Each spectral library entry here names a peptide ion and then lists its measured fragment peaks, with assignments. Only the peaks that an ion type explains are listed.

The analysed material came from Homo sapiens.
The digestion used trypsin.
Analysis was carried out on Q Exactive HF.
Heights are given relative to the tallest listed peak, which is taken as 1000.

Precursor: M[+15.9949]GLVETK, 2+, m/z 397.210
102.055;26 [imm(E)]
129.102;1000 [y1-H2O]
130.087;176 [y1-NH3]
141.066;35 [b2-CH4SO]
147.113;312 [y1]
177.069;50 [a2]
205.064;110 [b2]
230.150;142 [y2-H2O]
248.161;642 [y2]
254.150;139 [b3-CH4SO]
318.149;146 [b3]
353.217;91 [b4-CH4SO]
359.194;226 [y3-H2O]
365.210;535 [parent-CH4SO^2+]
377.202;158 [y3]
388.693;43 [parent-NH3^2+]
458.259;25 [y4-H2O]
476.270;385 [y4]
482.261;168 [b5-CH4SO]
589.351;36 [y5]
646.376;182 [y6]
Conf.: 0.99